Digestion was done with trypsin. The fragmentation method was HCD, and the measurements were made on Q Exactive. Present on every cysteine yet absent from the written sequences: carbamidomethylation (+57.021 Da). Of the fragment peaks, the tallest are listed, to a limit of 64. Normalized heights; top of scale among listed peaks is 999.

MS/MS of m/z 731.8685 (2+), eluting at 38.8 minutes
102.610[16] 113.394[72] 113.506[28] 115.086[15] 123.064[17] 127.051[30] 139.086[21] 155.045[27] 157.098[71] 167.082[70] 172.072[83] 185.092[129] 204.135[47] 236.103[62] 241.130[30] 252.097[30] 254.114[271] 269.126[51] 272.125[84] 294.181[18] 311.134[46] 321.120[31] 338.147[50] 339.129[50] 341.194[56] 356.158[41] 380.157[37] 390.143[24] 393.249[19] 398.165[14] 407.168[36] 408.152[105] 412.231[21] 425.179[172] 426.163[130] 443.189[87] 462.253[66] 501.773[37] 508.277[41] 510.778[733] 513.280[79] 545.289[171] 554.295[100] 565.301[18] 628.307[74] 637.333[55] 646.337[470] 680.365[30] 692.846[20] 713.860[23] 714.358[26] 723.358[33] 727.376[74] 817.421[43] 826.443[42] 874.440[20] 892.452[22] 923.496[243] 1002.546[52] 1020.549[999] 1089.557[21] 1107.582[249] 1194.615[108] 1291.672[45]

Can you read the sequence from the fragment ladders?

The precursor at m/z 731.8685, charge 2+, has a neutral mass of 1461.722 Da.

y series | from C-terminus | start H2O + H+ (19.018):
y2 204.135: +185.117 = perhaps G + K (order unknown)
y3 341.194: +137.059 = H
y4 412.231: +71.037 = A
y5 513.280: +101.049 = T
y6 628.307: +115.027 = D
y7 727.376: +99.069 = V
y8 826.443: +99.067 = V
y9 923.496: +97.053 = P
y10 1020.549: +97.053 = P
y11 1107.582: +87.033 = S
y12 1194.615: +87.033 = S
y13 1291.672: +97.057 = P
How far from the last y ion to MH+? 171.06 = perhaps G + N (order unknown)

b series | from N-terminus | start H+ (1.007):
b2 172.072: +171.065 = perhaps G + N (order unknown)
b3 269.126: +97.054 = P
b4 356.158: +87.032 = S
b5 443.189: +87.031 = S

Putting the steps together: [171.065 Da]PSSPPVVDTAH[185.117 Da]. This is not a full sequence.

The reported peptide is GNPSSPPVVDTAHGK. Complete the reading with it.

171.065 = GN (calculated 171.064)
185.117 = GK (calculated 185.116)
Total: 1461.721 Da calculated, 1461.722 Da from the precursor.

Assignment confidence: firm, 99%
Fragment assignments: {"204.135": "y2+", "341.194": "y3+", "412.231": "y4+", "513.280": "y5+", "628.307": "y6+", "727.376": "y7+", "826.443": "y8+", "923.496": "y9+", "462.253": "y9++", "1020.549": "y10+", "510.778": "y10++", "1107.582": "y11+", "554.295": "y11++", "1194.615": "y12+", "1291.672": "y13+", "646.337": "y13++", "172.072": "b2+", "269.126": "b3+", "356.158": "b4+", "443.189": "b5+", "1002.546": "y10-H2O+", "501.773": "y10-H2O++", "545.289": "y11-H2O++", "637.333": "y13-H2O++", "155.045": "b2-NH3+", "252.097": "b3-NH3+", "338.147": "b4-H2O+", "339.129": "b4-NH3+", "425.179": "b5-H2O+", "426.163": "b5-NH3+", "817.421": "b9-H2O+", "241.130": "a3+", "723.358": "p-NH3++", "157.098": "internal-PS-CO", "167.082": "internal-PS-H2O", "185.092": "internal-PS", "254.114": "internal-PSS-H2O", "272.125": "internal-PSS", "294.181": "internal-PPV", "393.249": "internal-PPVV", "508.277": "internal-PPVVD", "565.301": "internal-PSSPPV"}